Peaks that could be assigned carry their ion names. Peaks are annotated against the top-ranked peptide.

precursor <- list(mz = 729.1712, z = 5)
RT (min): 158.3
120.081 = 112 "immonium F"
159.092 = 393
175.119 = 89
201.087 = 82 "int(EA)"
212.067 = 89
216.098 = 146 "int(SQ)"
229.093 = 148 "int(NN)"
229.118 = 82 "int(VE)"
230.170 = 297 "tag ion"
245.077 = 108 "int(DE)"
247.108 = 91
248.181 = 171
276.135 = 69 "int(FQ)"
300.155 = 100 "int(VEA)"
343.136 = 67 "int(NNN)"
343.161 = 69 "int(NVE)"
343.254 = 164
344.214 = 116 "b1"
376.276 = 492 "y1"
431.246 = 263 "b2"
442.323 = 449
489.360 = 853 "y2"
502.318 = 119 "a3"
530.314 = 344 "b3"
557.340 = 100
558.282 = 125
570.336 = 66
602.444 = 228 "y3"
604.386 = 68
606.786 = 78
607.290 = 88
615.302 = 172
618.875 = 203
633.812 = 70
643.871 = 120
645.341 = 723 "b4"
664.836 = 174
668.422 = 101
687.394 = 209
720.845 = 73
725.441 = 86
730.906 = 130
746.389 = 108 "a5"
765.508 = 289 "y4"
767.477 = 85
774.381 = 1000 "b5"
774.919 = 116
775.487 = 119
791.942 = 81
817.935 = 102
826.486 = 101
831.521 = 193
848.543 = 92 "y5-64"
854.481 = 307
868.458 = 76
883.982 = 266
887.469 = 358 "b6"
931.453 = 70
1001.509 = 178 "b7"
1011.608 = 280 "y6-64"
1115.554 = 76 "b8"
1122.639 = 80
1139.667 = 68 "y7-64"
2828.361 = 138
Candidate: [TMT6plex]-NSVDELNNNVEAVSQTSSSSFQYM[Oxidation]YLLK[TMT6plex] [probable]
PTMs: a TMT 6/10/11-plex tag on the N-terminus, oxidation on M24 and a TMT 6/10/11-plex tag on K28 | Monoisotopic mass: 3640.7973 Da | Precursor error: +6.1 ppm | Backbone bonds with an ion: 12 of 27 | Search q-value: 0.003 | Protein's organism: Homo sapiens | Residues whose order the peaks leave open: N9-M24

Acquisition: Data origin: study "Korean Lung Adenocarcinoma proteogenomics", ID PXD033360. The sample analysed here came from Homo sapiens. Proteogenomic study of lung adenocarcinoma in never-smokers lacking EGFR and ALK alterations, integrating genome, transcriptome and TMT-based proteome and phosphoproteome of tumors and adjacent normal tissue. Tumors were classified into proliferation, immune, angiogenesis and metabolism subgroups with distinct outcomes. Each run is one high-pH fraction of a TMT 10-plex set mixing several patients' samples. Experimental condition: material: lung tissue; clinical group: never-smoker lung adenocarcinoma without EGFR or ALK alteration; extract: tryptic peptides, high-pH reversed-phase fraction, global proteome; fraction: 22. The proteins had been digested by trypsin. MS2 spectra: HCD, acquired on Q Exactive.